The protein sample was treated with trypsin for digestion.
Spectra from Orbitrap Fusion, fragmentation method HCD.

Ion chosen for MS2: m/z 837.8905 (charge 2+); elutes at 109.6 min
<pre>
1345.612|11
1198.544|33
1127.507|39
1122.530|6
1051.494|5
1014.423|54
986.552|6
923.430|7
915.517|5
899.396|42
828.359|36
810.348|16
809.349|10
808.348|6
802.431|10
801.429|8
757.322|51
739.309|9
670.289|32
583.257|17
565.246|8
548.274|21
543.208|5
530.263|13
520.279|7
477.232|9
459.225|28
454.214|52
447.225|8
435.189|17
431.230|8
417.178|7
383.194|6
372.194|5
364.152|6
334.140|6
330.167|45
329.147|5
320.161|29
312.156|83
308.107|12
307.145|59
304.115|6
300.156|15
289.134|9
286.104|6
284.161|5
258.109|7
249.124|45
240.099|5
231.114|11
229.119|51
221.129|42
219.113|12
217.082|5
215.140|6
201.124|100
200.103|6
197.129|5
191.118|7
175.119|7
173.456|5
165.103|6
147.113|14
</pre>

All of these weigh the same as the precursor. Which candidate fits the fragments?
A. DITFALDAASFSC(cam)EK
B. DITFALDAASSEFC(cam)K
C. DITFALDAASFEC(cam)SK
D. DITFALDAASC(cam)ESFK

Answer: B
The matched b and y ions number 13 for A, 16 for B, 13 for C and 13 for D.

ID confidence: very high
Peak labels: 147.11 = y1, 191.12 = FA-CO internal, 197.13 = IT-H2O internal, 201.12 = a2, 215.14 = IT internal, 217.08 = SE internal, 219.11 = FA internal, 221.13 = TF-CO internal, 229.12 = b2, 231.11 = TF-H2O internal, 249.12 = TF internal, 258.11 = DAA internal, 286.10 = SSE-H2O internal, 289.13 = y2-H2O, 300.16 = ALD internal, 304.12 = SSE internal, 307.15 = y2, 308.11 = FC(cam) internal, 312.16 = b3-H2O, 320.16 = TFA internal, 330.17 = b3, 364.15 = SEF internal, 447.23 = FALD internal, 454.21 = y3, 459.23 = b4-H2O, 477.23 = b4, 520.28 = a5, 530.26 = b5-H2O, 548.27 = b5, 565.25 = y4-H2O, 583.26 = y4, 670.29 = y5, 739.31 = y6-H2O, 757.32 = y6, 810.35 = y7-H2O, 828.36 = y7, 899.40 = y8, 1014.42 = y9, 1127.51 = y10, 1198.54 = y11, 1345.61 = y12